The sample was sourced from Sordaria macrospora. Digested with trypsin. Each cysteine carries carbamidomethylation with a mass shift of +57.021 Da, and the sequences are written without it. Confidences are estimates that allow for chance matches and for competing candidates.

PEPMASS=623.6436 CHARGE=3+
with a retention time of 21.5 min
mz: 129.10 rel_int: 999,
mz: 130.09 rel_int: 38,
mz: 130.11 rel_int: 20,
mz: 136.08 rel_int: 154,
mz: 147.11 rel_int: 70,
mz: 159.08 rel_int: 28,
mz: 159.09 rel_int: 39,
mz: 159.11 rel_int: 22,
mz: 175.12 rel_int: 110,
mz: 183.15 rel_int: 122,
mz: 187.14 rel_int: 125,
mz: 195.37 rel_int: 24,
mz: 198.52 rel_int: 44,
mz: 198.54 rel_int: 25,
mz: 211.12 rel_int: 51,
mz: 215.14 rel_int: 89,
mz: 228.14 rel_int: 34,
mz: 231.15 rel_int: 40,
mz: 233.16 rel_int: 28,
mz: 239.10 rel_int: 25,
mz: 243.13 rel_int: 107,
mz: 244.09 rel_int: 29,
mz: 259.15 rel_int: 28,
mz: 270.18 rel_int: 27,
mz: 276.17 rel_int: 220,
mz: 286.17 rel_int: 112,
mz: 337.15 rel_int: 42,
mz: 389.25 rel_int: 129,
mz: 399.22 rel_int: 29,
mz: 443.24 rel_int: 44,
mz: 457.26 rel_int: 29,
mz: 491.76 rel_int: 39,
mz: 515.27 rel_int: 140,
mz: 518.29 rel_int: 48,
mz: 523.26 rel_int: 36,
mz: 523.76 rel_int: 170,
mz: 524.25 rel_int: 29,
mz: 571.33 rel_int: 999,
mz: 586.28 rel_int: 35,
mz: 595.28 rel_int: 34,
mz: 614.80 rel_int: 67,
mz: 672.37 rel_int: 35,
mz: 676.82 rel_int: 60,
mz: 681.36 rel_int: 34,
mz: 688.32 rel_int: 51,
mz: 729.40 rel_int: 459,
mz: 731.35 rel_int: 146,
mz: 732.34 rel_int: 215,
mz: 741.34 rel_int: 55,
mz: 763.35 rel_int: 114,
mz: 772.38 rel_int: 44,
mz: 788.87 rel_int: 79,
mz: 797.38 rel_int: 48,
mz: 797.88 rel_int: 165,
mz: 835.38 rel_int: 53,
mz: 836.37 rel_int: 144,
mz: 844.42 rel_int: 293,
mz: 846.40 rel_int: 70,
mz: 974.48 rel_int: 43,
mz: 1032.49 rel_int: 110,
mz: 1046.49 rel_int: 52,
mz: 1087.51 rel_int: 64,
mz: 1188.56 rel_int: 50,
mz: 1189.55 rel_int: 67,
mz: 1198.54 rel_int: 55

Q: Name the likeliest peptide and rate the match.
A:
1. FKLEYTNEDGTPNRGK: very strong

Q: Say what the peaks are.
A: 147.11: y1, 571.33: y5, 286.17: y5^2, 672.37: y6, 729.40: y7, 844.42: y8, 1087.51: y10, 1188.56: y11, 797.38: y14^2, 276.17: b2, 389.25: b3, 518.29: b4, 681.36: b5, 130.09: y1-NH3, 457.26: y4-NH3, 586.28: y11-NH3^2, 788.87: y14-NH3^2, 259.15: b2-NH3, 159.08: int. GT, 215.14: int. LE-CO, 243.13: int. LE, 244.09: int. NE, 136.08: imm. Y

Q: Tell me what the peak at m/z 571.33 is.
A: The m/z 571.33 peak is y5, meaning the last 5 residues (PNRGK), charge 1+.

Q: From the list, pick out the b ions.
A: b2, b3, b4 and b5.

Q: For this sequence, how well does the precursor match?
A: Calculated m/z: 623.6428; error: +1.4 ppm.

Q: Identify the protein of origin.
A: DNA-directed RNA polymerases I, II, and III subunit RPABC1 (SMACR_01684, A0A8S9A461), residues 47 to 62.